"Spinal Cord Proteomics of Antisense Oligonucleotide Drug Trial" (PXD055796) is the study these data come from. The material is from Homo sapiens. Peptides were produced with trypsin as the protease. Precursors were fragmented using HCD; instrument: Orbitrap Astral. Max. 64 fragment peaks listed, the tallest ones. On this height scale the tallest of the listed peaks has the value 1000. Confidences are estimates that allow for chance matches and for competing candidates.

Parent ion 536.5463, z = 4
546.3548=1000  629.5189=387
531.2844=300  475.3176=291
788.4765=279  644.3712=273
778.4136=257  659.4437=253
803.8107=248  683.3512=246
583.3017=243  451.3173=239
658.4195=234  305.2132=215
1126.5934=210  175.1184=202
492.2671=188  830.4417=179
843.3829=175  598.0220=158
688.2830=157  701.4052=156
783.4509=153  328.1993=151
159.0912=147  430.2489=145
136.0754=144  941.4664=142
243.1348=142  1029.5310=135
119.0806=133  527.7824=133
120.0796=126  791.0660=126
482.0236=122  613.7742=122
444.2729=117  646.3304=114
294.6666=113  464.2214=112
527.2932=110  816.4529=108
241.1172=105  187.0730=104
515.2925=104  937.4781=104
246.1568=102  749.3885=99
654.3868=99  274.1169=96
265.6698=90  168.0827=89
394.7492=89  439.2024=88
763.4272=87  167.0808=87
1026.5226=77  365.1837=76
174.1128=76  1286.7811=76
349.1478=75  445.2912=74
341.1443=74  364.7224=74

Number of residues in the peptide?
Residues: 18.

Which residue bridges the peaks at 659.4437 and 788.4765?
The residue matching the gap of 129.0328 is glutamate (E), residue mass 129.0426.

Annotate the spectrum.
y(1) 175.12
y(2) 246.16
y(5) 531.28
y(6) 644.37
y(8) 830.44
y(10) 1029.53
y(11) 1126.59
b(2) 475.32
b(3) 546.35
b(4) 659.44
b(5) 788.48
y(3)-NH3 328.20
y(9)-NH3 941.47
whole tag 305.21

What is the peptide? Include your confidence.
[TMTpro]-AVAIETQPAQGELDAVAR 0.99